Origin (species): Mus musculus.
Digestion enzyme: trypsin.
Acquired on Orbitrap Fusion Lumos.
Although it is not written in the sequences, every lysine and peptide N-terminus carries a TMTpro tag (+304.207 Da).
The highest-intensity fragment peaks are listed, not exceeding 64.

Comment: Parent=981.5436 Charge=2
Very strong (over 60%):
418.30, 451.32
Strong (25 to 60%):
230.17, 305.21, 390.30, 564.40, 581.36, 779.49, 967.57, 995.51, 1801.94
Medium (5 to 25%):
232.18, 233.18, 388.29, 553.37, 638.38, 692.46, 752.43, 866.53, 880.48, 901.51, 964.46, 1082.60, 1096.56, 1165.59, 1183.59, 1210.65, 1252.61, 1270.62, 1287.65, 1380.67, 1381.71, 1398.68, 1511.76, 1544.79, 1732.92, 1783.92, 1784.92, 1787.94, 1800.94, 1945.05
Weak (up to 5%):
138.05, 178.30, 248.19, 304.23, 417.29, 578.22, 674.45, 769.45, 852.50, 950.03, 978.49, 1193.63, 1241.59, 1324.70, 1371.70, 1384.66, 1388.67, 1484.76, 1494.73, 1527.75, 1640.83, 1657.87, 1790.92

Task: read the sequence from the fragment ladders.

The precursor is at m/z 981.5436, its charge is 2+, and its neutral mass is 1961.073 Da.

From the C-terminus, the y series, with water plus one proton (19.018) as its origin:
y1 451.32: +432.30 = K(+304.21)
y2 564.40: +113.08 = L/I
y3 692.46: +128.06 = Q
y4 779.49: +87.03 = S
y5 866.53: +87.04 = S
y6 967.57: +101.04 = T
y7 1082.60: +115.03 = D
y8 1210.65: +128.05 = Q
y9 1324.70: +114.05 = N
y10 1381.71: +57.01 = G
y11 1544.79: +163.08 = Y
Spacing between the final y ion and MH+: 417.29 = L/I with the terminal +304.21

b ions in order from the N-terminus, measured from a proton (1.007):
b1 418.30: +417.29 = L/I with the terminal +304.21
b2 581.36: +163.06 = Y
b3 638.38: +57.02 = G
b4 752.43: +114.05 = N
b5 880.48: +128.05 = Q
b6 995.51: +115.03 = D
b7 1096.56: +101.05 = T
b8 1183.59: +87.03 = S
b9 1270.62: +87.03 = S
b10 1398.68: +128.06 = Q
b11 1511.76: +113.08 = L/I
Going from the last b ion to the whole peptide (MH+ minus water): 432.31 = K(+304.21)

The peptide that matches is IYGNQDTSSQLK, with a calculated mass of 1961.072 Da. Note that the steps do not separate L from I.

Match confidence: near certain
Fragment ions: b1 = 418.30, y1 = 451.32, a1 = 390.30, cleaved tag = 305.21, b6 = 995.51, y2 = 564.40, b2 = 581.36, y6 = 967.57, y4 = 779.49, y5 = 866.53, b4 = 752.43, b10 = 1398.68, b5 = 880.48, y11 = 1544.79, y10 = 1381.71, y7 = 1082.60, y3 = 692.46, b7 = 1096.56, b3 = 638.38, b8 = 1183.59, b11 = 1511.76, b9 = 1270.62, b10-H2O = 1380.67, b8-H2O = 1165.59, a2 = 553.37, b9-H2O = 1252.61, y8 = 1210.65, y11-NH3 = 1527.75, y9 = 1324.70, b6-NH3 = 978.49, y3-H2O = 674.45, b11-NH3 = 1494.73, y8-NH3 = 1193.63